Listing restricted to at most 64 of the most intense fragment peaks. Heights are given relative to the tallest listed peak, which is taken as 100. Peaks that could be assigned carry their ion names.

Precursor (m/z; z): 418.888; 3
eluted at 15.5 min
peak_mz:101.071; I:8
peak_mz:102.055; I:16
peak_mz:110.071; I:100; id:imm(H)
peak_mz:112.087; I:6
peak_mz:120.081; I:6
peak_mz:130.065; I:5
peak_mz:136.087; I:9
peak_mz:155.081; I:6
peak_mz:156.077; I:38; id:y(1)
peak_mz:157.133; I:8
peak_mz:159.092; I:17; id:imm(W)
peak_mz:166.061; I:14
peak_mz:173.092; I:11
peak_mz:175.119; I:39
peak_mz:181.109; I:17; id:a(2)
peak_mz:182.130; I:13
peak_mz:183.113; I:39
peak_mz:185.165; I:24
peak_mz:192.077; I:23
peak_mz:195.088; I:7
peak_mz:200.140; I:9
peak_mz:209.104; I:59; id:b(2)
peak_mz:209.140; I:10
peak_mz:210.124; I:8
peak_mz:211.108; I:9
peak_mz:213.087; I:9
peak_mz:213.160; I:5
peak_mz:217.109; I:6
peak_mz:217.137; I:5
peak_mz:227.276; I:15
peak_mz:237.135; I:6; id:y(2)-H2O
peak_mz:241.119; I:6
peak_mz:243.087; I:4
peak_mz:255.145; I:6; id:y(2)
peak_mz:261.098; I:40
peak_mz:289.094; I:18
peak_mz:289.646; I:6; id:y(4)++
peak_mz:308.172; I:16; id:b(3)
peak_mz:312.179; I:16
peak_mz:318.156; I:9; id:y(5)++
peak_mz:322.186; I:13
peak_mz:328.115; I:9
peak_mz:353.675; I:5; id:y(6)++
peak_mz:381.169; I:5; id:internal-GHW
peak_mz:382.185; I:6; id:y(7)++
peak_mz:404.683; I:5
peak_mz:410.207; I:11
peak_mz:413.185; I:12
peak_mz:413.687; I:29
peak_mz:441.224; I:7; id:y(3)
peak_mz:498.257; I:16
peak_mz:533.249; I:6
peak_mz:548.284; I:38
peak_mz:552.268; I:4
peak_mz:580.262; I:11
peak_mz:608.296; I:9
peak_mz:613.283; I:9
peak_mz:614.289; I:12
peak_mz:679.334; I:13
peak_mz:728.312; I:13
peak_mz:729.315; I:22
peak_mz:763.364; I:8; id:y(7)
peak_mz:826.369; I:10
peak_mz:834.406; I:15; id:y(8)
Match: AHVIAGAGHWVH
Conf.: 99%
Next best: none
Modifications: none
Molecular formula: C58H83N19O13
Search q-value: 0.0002
Observed mass: 1253.642 Da
Order taken from the database: A1-H2

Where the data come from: The digesting enzyme was trypsin. For these spectra the fragmentation method was HCD.